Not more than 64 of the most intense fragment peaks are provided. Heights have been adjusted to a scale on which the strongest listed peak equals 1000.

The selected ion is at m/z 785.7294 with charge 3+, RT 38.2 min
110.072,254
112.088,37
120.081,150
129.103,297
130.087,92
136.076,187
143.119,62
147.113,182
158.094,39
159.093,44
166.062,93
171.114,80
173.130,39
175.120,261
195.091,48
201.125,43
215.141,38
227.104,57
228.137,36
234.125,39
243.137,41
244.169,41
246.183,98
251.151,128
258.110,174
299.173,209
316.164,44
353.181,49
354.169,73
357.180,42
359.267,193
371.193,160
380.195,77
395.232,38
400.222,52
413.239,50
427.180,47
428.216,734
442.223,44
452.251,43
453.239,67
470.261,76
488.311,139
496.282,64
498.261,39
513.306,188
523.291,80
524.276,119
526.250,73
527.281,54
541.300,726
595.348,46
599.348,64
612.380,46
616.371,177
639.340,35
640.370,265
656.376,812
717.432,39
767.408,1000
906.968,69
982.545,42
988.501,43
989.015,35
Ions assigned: y1 +R 175.120, y6 717.432, y8 +HQ 982.545, y15^2 906.968, y16^2 +Y 988.501, b2 +IH 251.151, b3 +E 380.195, y1-NH3 158.094, y5-NH3 599.348, imm H 110.072, imm R-NH3 112.088, imm F 120.081, imm Y 136.076
Call: IHEYPELSFQEHQTSQLIR, probability 90%
Mods: none | Chemical formula: C105H159N29O33 | Precursor mass error: +0.4 ppm | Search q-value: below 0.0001

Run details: Protein cleavage by trypsin. Fragmentation | HCD.